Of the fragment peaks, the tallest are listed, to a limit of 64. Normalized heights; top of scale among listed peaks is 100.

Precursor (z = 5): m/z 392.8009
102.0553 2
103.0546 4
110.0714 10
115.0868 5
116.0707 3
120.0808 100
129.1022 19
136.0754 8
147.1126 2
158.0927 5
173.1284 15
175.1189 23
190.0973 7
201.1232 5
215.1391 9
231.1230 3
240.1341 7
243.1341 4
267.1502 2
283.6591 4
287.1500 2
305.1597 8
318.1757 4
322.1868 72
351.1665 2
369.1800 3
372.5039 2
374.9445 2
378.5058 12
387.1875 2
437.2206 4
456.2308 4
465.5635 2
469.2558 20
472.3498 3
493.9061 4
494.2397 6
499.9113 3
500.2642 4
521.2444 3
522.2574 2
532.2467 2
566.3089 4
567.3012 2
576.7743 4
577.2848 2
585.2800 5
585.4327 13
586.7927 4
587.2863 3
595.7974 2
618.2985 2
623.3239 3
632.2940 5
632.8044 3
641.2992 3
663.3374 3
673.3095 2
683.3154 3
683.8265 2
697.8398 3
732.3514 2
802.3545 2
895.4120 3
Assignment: LEKEYFDKHFGPFFR (0.99)
Elemental formula: C96H130N22O23; Monoisotopic mass: 1958.9679 Da; Mass error: +0.1 ppm; Intensity explained: 61%; Cleavages seen: 8 of 14; Organism: Mus musculus
Interpreted peaks: 120.08 = Imm-F, 322.19 = y2, 175.12 = y1, 469.26 = y3, 110.07 = Imm-H, 215.14 = a2, 136.08 = Imm-Y, 305.16 = y2-NH3, 158.09 = y1-NH3, 283.66 = y4++, 566.31 = y4, 243.13 = b2, 586.79 = b9-H2O++, 697.84 = b11++, 587.29 = b9-NH3++, 369.18 = internal EKE-H2O, 623.32 = y5, 663.34 = b5, 465.56 = b11+++, 387.19 = internal EKE, 102.06 = Imm-E, 595.80 = b9++

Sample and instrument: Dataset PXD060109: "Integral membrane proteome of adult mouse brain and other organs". The sample originates from Mus musculus. The sample was digested using trypsin.